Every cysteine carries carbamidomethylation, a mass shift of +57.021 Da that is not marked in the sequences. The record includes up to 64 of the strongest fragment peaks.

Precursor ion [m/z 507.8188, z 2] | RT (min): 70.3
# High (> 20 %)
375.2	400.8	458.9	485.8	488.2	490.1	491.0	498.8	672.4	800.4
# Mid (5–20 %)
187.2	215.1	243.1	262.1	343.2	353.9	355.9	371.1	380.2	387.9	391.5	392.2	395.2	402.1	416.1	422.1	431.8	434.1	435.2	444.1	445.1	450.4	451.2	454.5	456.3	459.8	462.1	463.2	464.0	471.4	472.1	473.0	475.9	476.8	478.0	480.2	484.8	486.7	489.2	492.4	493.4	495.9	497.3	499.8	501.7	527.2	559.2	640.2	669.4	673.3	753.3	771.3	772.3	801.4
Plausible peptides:
1. TLQLAIISR 99%
Mods: none
Theoretical neutral mass: 1013.6233 Da
Precursor mass error: -0.3 ppm
Matched intensity: 36%
Cleavages seen: 6 of 8
From protein: Chaperone protein FimC (fimC, P31697)
Protein positions: 138-146
Taxon: Escherichia coli
Observed mass: 1013.623 Da
Specificity: one end was not made by the enzyme
Order not shown by the fragments: T1-L2, S8-R9
Peak identities: 215.1 -> b2; 262.1 -> y2; 343.2 -> b3; 375.2 -> y3; 400.8 -> y7^2; 488.2 -> y4; 498.8 -> precursor-H2O^2; 527.2 -> b5; 559.2 -> y5; 640.2 -> b6; 672.4 -> y6; 673.3 -> y6 iso1; 753.3 -> b7; 800.4 -> y7; 801.4 -> y7 iso1

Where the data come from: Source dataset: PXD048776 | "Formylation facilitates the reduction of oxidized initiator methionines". Material from Escherichia coli was analysed. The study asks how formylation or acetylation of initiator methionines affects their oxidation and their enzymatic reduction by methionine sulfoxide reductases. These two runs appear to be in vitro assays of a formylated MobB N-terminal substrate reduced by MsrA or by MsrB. Recorded for this sample: method: C18 nanoLC, Orbitrap Fusion Lumos, positive mode, DDA CID. Cleaved with trypsin. These are CID spectra. The fragment scans are low resolution (about ±0.5 m/z).